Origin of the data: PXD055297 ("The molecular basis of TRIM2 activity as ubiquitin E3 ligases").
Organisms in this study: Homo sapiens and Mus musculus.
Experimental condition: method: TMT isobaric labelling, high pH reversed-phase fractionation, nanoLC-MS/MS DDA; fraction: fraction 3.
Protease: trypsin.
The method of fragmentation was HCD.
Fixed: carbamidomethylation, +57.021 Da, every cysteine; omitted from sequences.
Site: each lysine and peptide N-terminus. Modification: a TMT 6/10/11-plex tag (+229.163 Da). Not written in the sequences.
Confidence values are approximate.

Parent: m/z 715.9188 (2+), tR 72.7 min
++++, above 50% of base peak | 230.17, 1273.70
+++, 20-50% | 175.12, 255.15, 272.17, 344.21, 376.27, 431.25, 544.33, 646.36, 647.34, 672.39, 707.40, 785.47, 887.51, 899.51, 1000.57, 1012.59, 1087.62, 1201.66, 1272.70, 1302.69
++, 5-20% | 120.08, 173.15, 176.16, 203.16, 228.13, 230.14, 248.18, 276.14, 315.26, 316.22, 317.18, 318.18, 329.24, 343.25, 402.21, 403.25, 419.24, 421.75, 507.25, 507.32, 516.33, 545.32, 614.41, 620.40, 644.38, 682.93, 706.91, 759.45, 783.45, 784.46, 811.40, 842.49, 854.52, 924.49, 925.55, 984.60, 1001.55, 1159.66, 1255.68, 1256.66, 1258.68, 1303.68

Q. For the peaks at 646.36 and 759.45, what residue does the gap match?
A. It works out to 113.09, which fits leucine or isoleucine (L/I) (residue mass 113.08).

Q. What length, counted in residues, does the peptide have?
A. Length: 11 residues.

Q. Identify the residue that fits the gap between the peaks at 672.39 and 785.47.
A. The distance between the peaks is 113.08, which fits the residue mass of leucine or isoleucine (L/I), 113.08.

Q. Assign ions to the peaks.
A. y1 = 175.12; y2 = 272.17; y3 = 419.24; y6 = 646.36; y7 = 759.45; y8 = 887.51; y9 = 1000.57; y10 = 1087.62; b1 = 344.21; b2 = 431.25; b3 = 544.33; b4 = 672.39; b5 = 785.47; b6 = 842.49; b7 = 899.51; b8 = 1012.59; b9 = 1159.66; y2-NH3 = 255.15; y3-NH3 = 402.21; a1 = 316.22; a2 = 403.25; a3 = 516.33; a8 = 984.60; precursor-H2O²⁺ = 706.91; precursor-NH3²⁺ = 707.40; internal IGG = 228.13; imm. F = 120.08; tag ion = 230.17

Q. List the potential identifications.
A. NSIQIGGLFPR
Conf.: 99%